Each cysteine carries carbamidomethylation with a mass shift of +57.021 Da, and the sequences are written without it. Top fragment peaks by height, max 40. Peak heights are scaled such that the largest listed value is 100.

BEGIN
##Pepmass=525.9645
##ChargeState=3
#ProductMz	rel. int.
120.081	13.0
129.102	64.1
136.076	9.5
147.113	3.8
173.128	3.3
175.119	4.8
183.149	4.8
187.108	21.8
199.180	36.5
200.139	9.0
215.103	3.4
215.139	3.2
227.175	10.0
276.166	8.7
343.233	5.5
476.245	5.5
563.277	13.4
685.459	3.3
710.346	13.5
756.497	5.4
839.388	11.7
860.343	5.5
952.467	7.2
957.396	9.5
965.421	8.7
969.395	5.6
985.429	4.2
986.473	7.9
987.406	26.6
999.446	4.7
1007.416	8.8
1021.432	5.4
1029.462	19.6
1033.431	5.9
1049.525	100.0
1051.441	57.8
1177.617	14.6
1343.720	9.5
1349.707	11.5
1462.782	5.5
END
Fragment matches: 1049.525 -> y9, 199.180 -> a2, 1177.617 -> y10, 710.346 -> y6, 563.277 -> y5, 120.081 -> Imm-F, 839.388 -> y7, 1349.707 -> y12, 227.175 -> b2, 200.139 -> int. AK, 276.166 -> y2, 952.467 -> y8, 476.245 -> y4, 1462.782 -> y13, 175.119 -> y1, 215.139 -> int. IT
Ranking:
- IITAKPIEFSAETR (99%)
Modified residues: none | Formula: C71H118N18O22 | Monoisotopic mass: 1574.8668 Da | Share of listed intensity explained: 47% | Bond coverage: 11 of 13 | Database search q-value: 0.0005 | Protein match: Potassium-transporting ATPase ATP-binding subunit (kdpB, A0A060HPD2) | Residues: 372-385 | Precursor neutral mass: 1574.872 Da | Order not shown by the fragments: T3-A4, A11-E12

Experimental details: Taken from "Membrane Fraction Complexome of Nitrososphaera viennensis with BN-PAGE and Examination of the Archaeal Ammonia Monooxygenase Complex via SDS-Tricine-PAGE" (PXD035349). The specimen is from Nitrososphaera viennensis EN76. Recorded for this sample: strain: EN76; material: membrane fraction; medium: freshwater medium with ammonium chloride and pyruvate; setting: continuous bioreactor culture; extract: n-dodecyl-beta-D-maltoside solubilised membrane proteins, gel bands. Proteins were cut into peptides with trypsin. Instrument = Q Exactive HF. Multiply charged fragments may be listed at their singly charged m/z, since the data were charge-deconvoluted.